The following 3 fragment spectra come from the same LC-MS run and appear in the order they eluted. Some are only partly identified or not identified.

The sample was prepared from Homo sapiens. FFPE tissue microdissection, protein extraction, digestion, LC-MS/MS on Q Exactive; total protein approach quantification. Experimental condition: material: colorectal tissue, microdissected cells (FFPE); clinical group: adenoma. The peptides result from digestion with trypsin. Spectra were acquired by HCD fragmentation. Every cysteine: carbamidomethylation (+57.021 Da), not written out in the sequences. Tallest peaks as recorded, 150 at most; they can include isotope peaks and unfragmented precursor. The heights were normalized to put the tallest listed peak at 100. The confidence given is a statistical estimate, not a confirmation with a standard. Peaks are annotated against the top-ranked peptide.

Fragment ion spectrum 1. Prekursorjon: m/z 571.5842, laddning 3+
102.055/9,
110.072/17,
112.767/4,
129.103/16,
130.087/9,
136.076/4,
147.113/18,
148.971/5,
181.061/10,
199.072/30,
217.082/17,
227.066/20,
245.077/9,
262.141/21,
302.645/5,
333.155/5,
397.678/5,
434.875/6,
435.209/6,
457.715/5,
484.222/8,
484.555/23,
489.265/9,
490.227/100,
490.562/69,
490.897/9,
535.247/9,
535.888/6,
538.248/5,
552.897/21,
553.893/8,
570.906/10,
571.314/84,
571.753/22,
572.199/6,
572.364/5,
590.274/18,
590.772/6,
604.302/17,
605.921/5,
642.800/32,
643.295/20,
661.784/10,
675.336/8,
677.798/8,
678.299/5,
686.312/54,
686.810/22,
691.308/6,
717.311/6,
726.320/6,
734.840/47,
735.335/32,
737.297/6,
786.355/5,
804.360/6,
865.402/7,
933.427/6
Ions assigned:
102.055	a1
110.072	H immonium
129.103	y1-18
130.087	y1-17
147.113	y1
217.082	a2
227.066	b2-18
245.077	b2
262.141	y2
302.645	y5^2
457.715	y8-18^2
489.265	y4
490.227	y13^3
490.562	y13^3 13C
490.897	y13^3 13C2
535.247	y9^2
590.274	y10-18^2
590.772	y10-18^2 13C
604.302	y5
642.800	y11^2
675.336	y6
677.798	y12-17^2
678.299	y12-17^2 13C
686.312	y12^2
686.810	y12^2 13C
717.311	b13-18^2
726.320	y13-17^2
734.840	y13^2
735.335	y13^2 13C
786.355	y7-18
804.360	y7
Top hit: EDPSSQHQEAN[Deamidated]NLDK (probable); alternatively EDPSSQHQEANN[Deamidated]LDK (unlikely)

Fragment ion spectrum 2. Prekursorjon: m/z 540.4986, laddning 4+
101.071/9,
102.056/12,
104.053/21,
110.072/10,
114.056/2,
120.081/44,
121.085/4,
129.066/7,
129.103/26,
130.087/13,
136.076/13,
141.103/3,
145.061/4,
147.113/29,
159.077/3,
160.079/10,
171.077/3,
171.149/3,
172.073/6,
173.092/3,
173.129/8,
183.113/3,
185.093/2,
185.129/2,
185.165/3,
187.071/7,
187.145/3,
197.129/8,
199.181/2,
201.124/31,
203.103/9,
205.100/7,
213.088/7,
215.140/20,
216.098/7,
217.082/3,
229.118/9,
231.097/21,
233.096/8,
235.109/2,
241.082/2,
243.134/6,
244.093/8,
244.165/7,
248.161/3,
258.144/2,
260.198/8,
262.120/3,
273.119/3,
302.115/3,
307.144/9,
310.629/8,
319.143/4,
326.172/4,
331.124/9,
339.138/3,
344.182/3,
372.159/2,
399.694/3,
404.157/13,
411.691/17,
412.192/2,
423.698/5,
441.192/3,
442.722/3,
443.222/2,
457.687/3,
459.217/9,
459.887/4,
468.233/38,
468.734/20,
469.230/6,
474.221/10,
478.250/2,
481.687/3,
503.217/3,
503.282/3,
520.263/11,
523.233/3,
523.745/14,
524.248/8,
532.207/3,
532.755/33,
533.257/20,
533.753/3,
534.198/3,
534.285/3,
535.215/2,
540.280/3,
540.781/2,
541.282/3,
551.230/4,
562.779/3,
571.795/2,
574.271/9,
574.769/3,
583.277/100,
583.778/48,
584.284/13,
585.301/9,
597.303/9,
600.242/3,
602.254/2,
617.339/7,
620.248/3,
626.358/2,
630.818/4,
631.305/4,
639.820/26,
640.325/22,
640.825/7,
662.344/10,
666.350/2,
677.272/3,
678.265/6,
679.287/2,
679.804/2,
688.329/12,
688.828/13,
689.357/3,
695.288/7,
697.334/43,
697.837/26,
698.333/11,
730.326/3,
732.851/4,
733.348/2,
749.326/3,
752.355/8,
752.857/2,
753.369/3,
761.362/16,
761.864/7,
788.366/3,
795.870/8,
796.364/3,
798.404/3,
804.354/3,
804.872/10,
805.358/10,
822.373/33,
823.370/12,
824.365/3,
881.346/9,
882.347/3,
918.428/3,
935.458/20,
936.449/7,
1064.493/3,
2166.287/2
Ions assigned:
101.071	Q immonium
102.056	E immonium
104.053	M immonium
120.081	F immonium
121.085	F immonium 13C
129.066	int GA
129.103	y1-18
130.087	y1-17
145.061	int SG
147.113	y1
159.077	int AD-28
172.073	int NG
187.071	int AD
187.145	int LT-28
197.129	int LT-18
201.124	int DL-28
203.103	int TE-28
205.100	a2
213.088	int TE-18
215.140	int LT
216.098	int TN
229.118	int DL
231.097	int TE
233.096	b2
235.109	int FS
243.134	int EI
244.093	int GAD
273.119	int TNG
307.144	y2
319.143	a3
326.172	int LTE-18
331.124	int SGAD
344.182	int LTE
404.157	b4
411.691	y6^2
412.192	y6^2 13C
468.233	y7^2
468.734	y7^2 13C
523.233	a5
523.745	y8-18^2
524.248	y8-18^2 13C
532.755	y8^2
533.257	y8^2 13C
534.198	b5-17
534.285	y4
551.230	b5
574.271	y9-18^2
574.769	y9-18^2 13C
583.277	y9^2
583.778	y9^2 13C
584.284	y9^2 13C2
620.248	b6-18
630.818	y10-18^2
631.305	y10-17^2
639.820	y10^2
640.325	y10^2 13C
640.825	y10^2 13C2
662.344	y5
677.272	b7-18
688.329	y11-18^2
688.828	y11-18^2 13C
695.288	b7
697.334	y11^2
697.837	y11^2 13C
698.333	y11^2 13C2
732.851	y12^2
733.348	y12^2 13C
752.355	y13-18^2
752.857	y13-18^2 13C
761.362	y13^2
761.864	y13^2 13C
795.870	y14-18^2
804.872	y14^2
822.373	y6
823.370	y6 13C
881.346	b9
882.347	b9 13C
918.428	y7-17
935.458	y7
1064.493	y8
Top hit: MTNGFSGADLTEICQRACK (confident)

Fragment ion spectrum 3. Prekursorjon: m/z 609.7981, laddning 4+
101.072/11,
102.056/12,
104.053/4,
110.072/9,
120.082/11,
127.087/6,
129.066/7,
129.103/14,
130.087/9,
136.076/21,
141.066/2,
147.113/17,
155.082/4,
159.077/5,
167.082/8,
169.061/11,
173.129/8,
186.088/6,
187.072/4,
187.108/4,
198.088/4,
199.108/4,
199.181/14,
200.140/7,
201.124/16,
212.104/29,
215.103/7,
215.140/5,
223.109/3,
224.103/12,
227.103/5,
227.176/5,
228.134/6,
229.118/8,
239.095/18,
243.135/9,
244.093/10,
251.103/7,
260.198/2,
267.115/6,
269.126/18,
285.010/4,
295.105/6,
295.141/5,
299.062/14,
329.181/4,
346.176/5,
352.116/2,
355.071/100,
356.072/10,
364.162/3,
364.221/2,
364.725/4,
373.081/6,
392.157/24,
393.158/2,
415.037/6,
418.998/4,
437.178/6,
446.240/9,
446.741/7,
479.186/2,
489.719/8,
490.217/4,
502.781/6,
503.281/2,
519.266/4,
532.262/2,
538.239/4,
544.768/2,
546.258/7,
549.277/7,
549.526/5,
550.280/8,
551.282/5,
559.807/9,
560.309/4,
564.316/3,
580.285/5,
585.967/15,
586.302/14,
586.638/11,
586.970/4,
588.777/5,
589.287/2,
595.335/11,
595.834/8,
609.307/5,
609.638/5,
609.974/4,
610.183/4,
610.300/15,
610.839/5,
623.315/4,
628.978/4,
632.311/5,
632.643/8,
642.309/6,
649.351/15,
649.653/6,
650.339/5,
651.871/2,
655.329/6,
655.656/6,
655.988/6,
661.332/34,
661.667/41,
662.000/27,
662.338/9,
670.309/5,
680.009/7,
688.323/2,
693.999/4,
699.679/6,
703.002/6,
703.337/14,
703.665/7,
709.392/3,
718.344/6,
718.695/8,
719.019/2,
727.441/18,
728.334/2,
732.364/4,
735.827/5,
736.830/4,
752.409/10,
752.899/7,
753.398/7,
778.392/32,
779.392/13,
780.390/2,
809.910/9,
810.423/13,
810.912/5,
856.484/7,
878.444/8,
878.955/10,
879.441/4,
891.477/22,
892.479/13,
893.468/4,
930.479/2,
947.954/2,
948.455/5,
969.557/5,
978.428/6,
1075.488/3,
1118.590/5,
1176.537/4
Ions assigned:
102.056	a1
110.072	H immonium
129.103	y1-18
130.087	y1-17
147.113	y1
159.077	a2
169.061	b2-18
187.072	b2
212.104	int GGP
244.093	b3
269.126	int GPN
364.162	int PEH
437.178	b5-18
446.240	y7^2
446.741	y7^2 13C
502.781	y8^2
503.281	y8^2 13C
532.262	y4-18
550.280	y4
551.282	y4 13C
559.807	y9^2
560.309	y9^2 13C
585.967	y15^3
586.302	y15^3 13C
586.638	y15^3 13C2
586.970	y15^3 13C3
595.335	y10^2
595.834	y10^2 13C
628.978	y16^3
632.311	y5-17
649.351	y5
651.871	y11^2
661.332	y17^3
661.667	y17^3 13C
662.000	y17^3 13C2
662.338	y17^3 13C3
709.392	y12^2
752.899	y13^2
753.398	y13^2 13C
778.392	y6
779.392	y6 13C
780.390	y6 13C2
809.910	y14^2
878.444	y15^2
891.477	y7
892.479	y7 13C
1118.590	y9
Top hit: EGGPNPEHNSN[Deamidated]LANILEVCRSK (possible); alternatively EGGPNPEHN[Deamidated]SNLANILEVCRSK (possible)